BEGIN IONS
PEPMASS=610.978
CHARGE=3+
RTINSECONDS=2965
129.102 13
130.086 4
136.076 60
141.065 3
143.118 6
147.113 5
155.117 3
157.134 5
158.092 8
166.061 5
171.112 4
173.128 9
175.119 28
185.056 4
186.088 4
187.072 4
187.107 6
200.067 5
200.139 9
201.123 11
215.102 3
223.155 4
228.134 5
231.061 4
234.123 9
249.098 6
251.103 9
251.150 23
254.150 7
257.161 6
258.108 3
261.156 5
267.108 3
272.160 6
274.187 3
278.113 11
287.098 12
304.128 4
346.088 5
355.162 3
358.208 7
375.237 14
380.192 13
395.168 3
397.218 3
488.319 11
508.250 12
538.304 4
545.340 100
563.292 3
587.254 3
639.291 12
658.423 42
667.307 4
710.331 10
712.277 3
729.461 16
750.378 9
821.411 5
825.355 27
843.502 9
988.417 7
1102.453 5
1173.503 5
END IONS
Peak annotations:
ion	m/z
y1 +R	175.119
y2 +V	274.187
y3 +T	375.237
y4 +I	488.319
y5 +G	545.340
y6 +L	658.423
y7 +A	729.461
y8 +N	843.502
b2 +LH	251.150
b3 +E	380.192
b4 +Q	508.250
b5 +M	639.291
b6 +A	710.331
b7 +D	825.355
b8 +Y	988.417
b9 +N	1102.453
b10 +A	1173.503
b10^2	587.254
y1-NH3	158.092
y2-NH3	257.161
y3-NH3	358.208
a2	223.155
LG-CO internal	143.118
LG internal	171.112
TV-CO internal	173.128
NA internal	186.088
AD internal	187.072
TV internal	201.123
HE-H2O internal	249.098
GIT-H2O internal	254.150
EQ internal	258.108
HE internal	267.108
GIT internal	272.160
YN internal	278.113
HEQ internal	395.168
Imm-Y	136.076
ID: LHEQMADYNALGITVR
Conf.: 0.99
Alternative assignments: none
Mods: none | Bond coverage: 14 of 15 | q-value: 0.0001 | Protein match: Thiol:disulfide interchange protein DsbC (dsbC, P0AEG7) | Position in protein: 124-139 | Organism: Escherichia coli | Precursor neutral mass: 1829.912 Da | Residues the ladder does not order: L1-H2

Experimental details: The sample comes from Escherichia coli. The protease used was trypsin. Recorded with HCD fragmentation (instrument: Q Exactive).